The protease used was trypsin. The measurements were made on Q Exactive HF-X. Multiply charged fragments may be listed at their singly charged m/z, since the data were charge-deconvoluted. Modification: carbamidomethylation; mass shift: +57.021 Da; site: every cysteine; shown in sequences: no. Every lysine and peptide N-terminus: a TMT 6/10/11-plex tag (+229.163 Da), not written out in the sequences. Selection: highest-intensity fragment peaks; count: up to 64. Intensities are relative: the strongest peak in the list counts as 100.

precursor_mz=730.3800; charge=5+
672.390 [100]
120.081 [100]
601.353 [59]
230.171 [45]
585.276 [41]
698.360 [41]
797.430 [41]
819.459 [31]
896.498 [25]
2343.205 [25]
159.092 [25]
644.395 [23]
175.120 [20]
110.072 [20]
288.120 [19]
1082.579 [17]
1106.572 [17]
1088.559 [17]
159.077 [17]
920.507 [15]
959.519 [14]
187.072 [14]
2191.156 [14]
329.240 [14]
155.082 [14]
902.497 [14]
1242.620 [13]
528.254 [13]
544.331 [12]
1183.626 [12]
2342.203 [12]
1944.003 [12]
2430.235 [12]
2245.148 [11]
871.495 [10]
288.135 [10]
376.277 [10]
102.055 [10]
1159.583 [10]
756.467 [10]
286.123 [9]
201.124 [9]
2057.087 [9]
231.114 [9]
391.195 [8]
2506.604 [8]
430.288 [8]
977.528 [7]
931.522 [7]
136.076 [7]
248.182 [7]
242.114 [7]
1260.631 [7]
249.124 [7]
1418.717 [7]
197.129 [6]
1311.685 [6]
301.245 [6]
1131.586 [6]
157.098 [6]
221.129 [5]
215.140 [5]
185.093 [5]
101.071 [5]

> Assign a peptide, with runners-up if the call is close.
VTNGAFTGEISPGMIKDCGATWVVLGHSER
ID confidence: very strong

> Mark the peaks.
imm E 102.06; imm H 110.07; imm F 120.08; internal PG 155.08; internal SP-CO 157.10; internal TG 159.08; imm W 159.09; y1 175.12; internal SP 185.09; internal GE 187.07; internal IS 201.12; internal FT-CO 221.13; intact tag 230.17; internal FT-H2O 231.11; internal SPG 242.11; internal FT 249.12; internal PGM 286.12; internal TGE 288.12; internal TW 288.14; a1 301.25; b1 329.24; y3 391.20; b2 430.29; y4 528.25; b3 544.33; y5 585.28; b4 601.35; a5 644.40; b5 672.39; y6 698.36; internal PGMIK 756.47; y7 797.43; b6 819.46; internal PGMIKD 871.50; y8 896.50; b7-H2O 902.50; b7 920.51; b8-H2O 959.52; b8 977.53; y9 1082.58; b9-H2O 1088.56; b9 1106.57; y10 1183.63; y12 1311.69; y15 1944.00; y16 2057.09; y18 2245.15; y19 2342.20; y19+i 2343.21

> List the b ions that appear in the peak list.
b1, b2, b3, b4, b5, b6, b7, b8 and b9.

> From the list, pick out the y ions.
y1, y3, y4, y5, y6, y7, y8, y9, y10, y12, y15, y16, y18 and y19.